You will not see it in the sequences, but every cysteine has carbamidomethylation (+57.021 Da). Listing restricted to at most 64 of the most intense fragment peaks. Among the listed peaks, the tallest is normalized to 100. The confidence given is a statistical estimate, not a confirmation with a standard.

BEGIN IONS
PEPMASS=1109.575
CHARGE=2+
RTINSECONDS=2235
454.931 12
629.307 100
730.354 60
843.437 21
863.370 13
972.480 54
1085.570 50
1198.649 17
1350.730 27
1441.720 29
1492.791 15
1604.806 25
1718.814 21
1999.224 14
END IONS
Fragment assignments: 629.31: y5 | 730.35: y6 | 843.44: y7 | 972.48: y8 | 1085.57: y9 | 1198.65: y10 | 1604.81: y13
Best hit: AILTTNYDQLLELTPEMPR
Posterior probability: 99%
Could also be: n/a
Chemical formula: C98H160N24O32S | Explained intensity: 71% | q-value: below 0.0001

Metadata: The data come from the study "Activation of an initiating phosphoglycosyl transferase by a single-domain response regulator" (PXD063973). The specimen is from Myxococcus xanthus DK 1622. Sample conditions: strain: DK1622 background; material: cells. Proteolysis: trypsin. Tandem mass spectra were obtained on Orbitrap Exploris 480 by means of HCD fragmentation.